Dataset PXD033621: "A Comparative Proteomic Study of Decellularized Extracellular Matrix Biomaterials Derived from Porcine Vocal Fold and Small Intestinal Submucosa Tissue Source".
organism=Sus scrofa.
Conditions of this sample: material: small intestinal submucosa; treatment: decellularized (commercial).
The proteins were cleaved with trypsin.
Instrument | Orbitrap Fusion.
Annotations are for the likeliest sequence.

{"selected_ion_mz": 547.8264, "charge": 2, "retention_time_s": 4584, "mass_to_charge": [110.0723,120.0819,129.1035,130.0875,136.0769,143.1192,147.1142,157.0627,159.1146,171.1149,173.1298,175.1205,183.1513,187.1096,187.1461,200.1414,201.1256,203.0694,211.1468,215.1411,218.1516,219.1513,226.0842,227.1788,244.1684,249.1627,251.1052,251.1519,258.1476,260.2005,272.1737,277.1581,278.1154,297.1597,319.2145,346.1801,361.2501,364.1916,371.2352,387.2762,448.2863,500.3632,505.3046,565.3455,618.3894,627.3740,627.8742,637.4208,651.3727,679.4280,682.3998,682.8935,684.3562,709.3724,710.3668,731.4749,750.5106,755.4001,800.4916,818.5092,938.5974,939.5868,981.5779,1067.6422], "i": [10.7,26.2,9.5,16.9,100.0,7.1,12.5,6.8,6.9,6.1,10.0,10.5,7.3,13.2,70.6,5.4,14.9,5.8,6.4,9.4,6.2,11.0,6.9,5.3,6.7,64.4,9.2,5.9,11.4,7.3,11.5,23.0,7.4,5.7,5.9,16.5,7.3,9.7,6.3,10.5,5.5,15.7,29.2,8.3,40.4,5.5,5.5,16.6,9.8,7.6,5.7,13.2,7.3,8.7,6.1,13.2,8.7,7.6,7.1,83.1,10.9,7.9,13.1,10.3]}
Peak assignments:
* 147.1142 = y1
* 260.2005 = y2
* 361.2501 = y3
* 448.2863 = y4
* 505.3046 = y5
* 618.3894 = y6
* 731.4749 = y7
* 818.5092 = y8
* 981.5779 = y9
* 277.1581 = b2
* 364.1916 = b3
* 129.1035 = y1-H2O
* 130.0875 = y1-NH3
* 800.4916 = y8-H2O
* 346.1801 = b3-H2O
* 249.1627 = a2
* 143.1192 = int. LG-CO
* 171.1149 = int. LG
* 173.1298 = int. SI-CO
* 187.1461 = int. TL-CO
* 201.1256 = int. SI
* 215.1411 = int. TL
* 227.1788 = int. IL
* 251.1052 = int. YS
* 258.1476 = int. LGS
* 371.2352 = int. SILG
* 136.0769 = imm(Y)
Likeliest peptide: LYSILGSTLK (0.99)
PTMs: none; Elemental formula: C51H87N11O15; Calculated mass: 1093.6383 Da; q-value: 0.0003; Order not shown by the fragments: none